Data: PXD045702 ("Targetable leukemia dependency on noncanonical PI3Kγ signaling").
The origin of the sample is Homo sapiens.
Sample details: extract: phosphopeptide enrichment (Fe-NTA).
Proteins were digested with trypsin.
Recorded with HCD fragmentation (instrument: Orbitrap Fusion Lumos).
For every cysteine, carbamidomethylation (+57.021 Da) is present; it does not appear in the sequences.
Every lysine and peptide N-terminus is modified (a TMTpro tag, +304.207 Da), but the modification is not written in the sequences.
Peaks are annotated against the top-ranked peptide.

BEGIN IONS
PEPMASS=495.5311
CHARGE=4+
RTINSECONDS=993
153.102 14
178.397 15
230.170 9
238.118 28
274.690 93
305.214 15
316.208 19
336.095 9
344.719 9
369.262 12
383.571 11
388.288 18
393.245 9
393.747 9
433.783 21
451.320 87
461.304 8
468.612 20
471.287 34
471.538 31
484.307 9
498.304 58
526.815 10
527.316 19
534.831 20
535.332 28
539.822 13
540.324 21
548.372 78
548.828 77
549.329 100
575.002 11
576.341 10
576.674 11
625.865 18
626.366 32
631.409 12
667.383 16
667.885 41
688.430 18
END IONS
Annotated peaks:
y1: 451.320
y2: 548.372
y2++: 274.690
b1++: 369.262
b2++: 433.783
b3++: 498.304
b4++: 548.828
b6++: 625.865
y3-H3PO4: 631.409
y3-H3PO4++: 316.208
y4-H3PO4: 688.430
y4-H3PO4++: 344.719
y5-H3PO4++: 393.245
b4-H2O++: 539.822
b7-H3PO4++: 667.383
PGT(+79.97) internal: 336.095
cleaved tag: 305.214
b4++ M+1: 549.329
Candidate: KEETPGT(+79.97)PK
Confidence: 0.99
Mods: phosphorylation on T7; Matched intensity: 62%; Cleavages seen: 7 of 8; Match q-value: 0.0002; Taxon: Homo sapiens; Residues whose order the peaks leave open: P5-G6